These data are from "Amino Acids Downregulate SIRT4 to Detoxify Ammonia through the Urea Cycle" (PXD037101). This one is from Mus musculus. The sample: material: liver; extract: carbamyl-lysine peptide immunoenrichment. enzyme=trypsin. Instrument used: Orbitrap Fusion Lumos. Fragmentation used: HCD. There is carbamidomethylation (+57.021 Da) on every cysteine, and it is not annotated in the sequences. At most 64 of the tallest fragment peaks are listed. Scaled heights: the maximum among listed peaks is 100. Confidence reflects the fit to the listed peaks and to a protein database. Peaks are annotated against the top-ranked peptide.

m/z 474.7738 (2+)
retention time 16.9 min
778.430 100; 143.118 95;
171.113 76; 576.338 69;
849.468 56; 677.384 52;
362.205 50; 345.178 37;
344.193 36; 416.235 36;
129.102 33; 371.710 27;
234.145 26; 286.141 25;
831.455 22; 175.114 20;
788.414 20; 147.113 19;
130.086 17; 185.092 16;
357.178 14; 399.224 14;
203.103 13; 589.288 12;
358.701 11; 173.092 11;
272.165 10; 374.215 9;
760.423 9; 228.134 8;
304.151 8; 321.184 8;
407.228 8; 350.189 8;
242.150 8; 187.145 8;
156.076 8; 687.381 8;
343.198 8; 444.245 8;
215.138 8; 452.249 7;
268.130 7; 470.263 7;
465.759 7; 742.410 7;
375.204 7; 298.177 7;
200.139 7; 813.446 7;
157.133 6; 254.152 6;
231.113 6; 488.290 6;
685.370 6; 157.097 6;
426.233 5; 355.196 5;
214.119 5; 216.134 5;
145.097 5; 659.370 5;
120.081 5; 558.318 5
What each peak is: 147.113 [y(1) +K] | 234.145 [y(2) +S] | 362.205 [y(3) +Q] | 576.338 [y(5) +TI] | 677.384 [y(6) +T] | 778.430 [y(7) +T] | 849.468 [y(8) +A] | 171.113 [b(2) +VA] | 272.165 [b(3) +T] | 129.102 [y(1)-18] | 130.086 [y(1)-17] | 216.134 [y(2)-18] | 344.193 [y(3)-18] | 345.178 [y(3)-17] | 558.318 [y(5)-18] | 659.370 [y(6)-18] | 760.423 [y(7)-18] | 831.455 [y(8)-18] | 416.235 [y(8)-18^2+] | 254.152 [b(3)-18] | 355.196 [b(4)-18] | 143.118 [a(2)] | 145.097 [int(AT-28)] | 173.092 [int(AT)] | 185.092 [int(TT-18)] | 187.145 [int(TI-28)] | 203.103 [int(TT)] | 215.138 [int(TI)] | 242.150 [int(IQ)] | 286.141 [int(TTT-18)] | 304.151 [int(TTT)] | 343.198 [int(TIQ)] | 444.245 [int(TTIQ)]
Candidates, best first:
1) VATTTIQSK | confident, 99%
Monoisotopic mass: 947.5288 Da; Error: +4.5 ppm; Cleavages seen: 7 of 8; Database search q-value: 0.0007; Precursor neutral mass: 947.533 Da; Residues the ladder does not order: T5-I6